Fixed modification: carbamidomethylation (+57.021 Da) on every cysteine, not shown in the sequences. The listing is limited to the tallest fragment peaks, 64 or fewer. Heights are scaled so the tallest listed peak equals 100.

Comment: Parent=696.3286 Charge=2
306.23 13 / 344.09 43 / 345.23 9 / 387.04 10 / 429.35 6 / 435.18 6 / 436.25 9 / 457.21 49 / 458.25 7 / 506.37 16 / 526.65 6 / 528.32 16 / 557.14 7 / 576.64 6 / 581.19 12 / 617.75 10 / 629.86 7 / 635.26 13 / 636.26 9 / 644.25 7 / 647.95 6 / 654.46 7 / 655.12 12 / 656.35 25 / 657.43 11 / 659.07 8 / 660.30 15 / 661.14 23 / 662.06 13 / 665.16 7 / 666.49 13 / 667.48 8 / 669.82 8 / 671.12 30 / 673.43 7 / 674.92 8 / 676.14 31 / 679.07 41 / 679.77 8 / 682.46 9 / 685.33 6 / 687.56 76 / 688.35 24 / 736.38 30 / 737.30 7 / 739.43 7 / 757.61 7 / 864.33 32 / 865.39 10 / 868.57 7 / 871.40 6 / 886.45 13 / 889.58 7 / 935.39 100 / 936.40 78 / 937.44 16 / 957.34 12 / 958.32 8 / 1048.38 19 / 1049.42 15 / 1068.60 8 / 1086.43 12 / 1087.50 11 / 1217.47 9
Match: DDLIAQTEAEMR
Estimated probability: 0.99
Mods: none
Bonds covered: 9 of 11
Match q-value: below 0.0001
From protein: Aspartyl-tRNA amidotransferase (B2M23_12265, A0A0U3EDA4)
Location: 73-84
Protein's organism: Eubacterium limosum
Precursor neutral mass: 1390.643 Da
Order not shown by the fragments: D1-L3
Annotated peaks: y2 at 306.23, b3 at 344.09, a4 at 429.35, y3 at 435.18, b4 at 457.21, b4 isotope at 458.25, y4 at 506.37, b5 at 528.32, y11-H2O++ at 629.86, y5 at 635.26, b6 at 656.35, b6 isotope at 657.43, p-H2O++ at 687.56, y6 at 736.38, y6 isotope at 737.30, b7-H2O at 739.43, y7 at 864.33, y7 isotope at 865.39, b8 at 886.45, y8 at 935.39, b9 at 957.34, b9 isotope at 958.32, y9 at 1048.38, y9 isotope at 1049.42, b10-H2O at 1068.60, b10 at 1086.43, b11 at 1217.47

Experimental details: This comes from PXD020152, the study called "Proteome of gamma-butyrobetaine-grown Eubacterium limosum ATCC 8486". The sample comes from Eubacterium limosum. Experimental condition: strain: ATCC 8486; genome: CP019962.1; material: cells; treatment: gamma-butyrobetaine as growth substrate; dose: 50 mM; medium: defined anaerobic low salt medium. Proteins were subjected to digestion with trypsin. Spectrometer: Orbitrap Fusion. Fragment tolerance: 0.5 m/z.